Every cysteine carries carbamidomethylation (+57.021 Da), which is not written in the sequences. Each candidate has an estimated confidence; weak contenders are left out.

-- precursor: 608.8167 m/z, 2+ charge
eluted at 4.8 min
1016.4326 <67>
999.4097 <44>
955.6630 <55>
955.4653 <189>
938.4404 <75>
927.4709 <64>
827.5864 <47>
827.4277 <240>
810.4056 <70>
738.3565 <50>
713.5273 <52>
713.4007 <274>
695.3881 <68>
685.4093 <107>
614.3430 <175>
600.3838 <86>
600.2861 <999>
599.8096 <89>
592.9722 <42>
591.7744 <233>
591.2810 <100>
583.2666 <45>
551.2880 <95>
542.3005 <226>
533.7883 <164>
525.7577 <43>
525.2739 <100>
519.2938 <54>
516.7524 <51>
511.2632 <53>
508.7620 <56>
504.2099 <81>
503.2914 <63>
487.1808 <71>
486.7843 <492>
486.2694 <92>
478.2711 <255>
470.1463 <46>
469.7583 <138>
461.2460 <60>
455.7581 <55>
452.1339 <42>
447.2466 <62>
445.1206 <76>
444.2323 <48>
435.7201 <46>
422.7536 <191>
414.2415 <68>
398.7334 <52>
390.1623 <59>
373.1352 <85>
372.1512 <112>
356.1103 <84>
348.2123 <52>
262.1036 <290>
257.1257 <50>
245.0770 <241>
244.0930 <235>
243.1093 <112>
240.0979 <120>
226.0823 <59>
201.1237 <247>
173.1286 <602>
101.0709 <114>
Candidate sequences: {"SLERKVNQQD": 0.99}
Mods: none | Molecular formula: C49H85N17O19 | Theoretical neutral mass: 1215.6208 Da | Error: -1.6 ppm | Matched intensity: 41% | Backbone bonds with an ion: 6 of 9 | Protein's organism: Escherichia coli | Precursor neutral mass: 1215.619 Da | Order not fixed by the main ion series: S1-L2, E3-R4, K5-V6
Assignments: {"262.1036": "y2", "390.1623": "y3", "504.2099": "y4", "508.7620": "y8++", "201.1237": "b2", "486.2694": "b4", "414.2415": "b7++", "478.2711": "b8++", "542.3005": "b9++", "244.0930": "y2-H2O", "245.0770": "y2-NH3", "372.1512": "y3-H2O", "373.1352": "y3-NH3", "487.1808": "y4-NH3", "435.7201": "y7-NH3++", "348.2123": "b6-H2O++", "469.7583": "b8-NH3++", "533.7883": "b9-NH3++", "173.1286": "a2", "599.8096": "p-H2O++", "243.1093": "NQ internal", "257.1257": "QQ internal", "101.0709": "imm Q"}

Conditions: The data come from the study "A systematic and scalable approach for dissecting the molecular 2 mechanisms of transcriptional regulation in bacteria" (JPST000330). Sample from Escherichia coli. Protein digestion was performed with trypsin. MS/MS on LTQ Orbitrap Elite, fragmentation by HCD.